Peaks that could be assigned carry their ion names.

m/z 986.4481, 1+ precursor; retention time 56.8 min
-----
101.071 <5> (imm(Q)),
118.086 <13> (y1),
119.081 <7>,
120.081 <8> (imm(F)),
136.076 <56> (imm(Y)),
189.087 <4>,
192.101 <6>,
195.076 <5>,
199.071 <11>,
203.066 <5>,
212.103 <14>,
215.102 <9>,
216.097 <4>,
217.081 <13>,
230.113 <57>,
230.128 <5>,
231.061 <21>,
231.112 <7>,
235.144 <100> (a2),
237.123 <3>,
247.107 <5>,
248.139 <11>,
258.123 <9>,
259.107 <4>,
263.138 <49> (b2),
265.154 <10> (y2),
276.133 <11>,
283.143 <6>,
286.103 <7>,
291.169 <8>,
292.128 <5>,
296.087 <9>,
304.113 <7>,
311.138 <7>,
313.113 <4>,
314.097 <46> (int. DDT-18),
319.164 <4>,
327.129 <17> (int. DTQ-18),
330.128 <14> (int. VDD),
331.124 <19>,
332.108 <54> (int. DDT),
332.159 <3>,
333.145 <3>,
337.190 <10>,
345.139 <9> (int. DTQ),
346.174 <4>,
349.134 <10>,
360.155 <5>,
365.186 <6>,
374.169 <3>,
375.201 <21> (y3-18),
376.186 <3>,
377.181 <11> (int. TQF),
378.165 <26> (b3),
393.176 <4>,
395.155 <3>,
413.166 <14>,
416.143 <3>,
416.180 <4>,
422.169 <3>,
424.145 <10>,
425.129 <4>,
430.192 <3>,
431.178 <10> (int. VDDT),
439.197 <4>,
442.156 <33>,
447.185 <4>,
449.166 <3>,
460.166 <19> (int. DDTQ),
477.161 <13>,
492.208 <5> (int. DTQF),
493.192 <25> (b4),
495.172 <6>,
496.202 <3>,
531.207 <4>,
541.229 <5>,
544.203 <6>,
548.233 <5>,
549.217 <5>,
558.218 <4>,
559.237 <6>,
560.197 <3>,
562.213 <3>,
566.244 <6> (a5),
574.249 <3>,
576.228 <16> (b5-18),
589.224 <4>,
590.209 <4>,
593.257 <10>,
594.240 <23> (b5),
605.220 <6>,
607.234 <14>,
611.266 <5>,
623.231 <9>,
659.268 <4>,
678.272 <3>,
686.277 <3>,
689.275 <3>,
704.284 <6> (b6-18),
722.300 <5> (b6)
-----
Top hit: YVDDTQFV
Estimated confidence: 98%
Matched intensity: 50%
Bonds covered: 6 of 7
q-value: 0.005
Neutral mass: 985.441 Da

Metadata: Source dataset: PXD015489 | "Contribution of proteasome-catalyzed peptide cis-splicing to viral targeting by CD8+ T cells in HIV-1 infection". Taxonomy: Homo sapiens. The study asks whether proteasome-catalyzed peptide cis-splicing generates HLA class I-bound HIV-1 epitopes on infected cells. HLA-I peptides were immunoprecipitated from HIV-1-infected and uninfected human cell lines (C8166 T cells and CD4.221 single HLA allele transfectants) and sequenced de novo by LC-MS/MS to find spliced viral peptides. Experimental condition: strain: C8166; material: T cell line cells; treatment: uninfected; extract: HLA class I-bound peptides (W6/32 immunoprecipitation). These peptides were analyzed without prior protease digestion. The mass spectrometer was Orbitrap Fusion Lumos.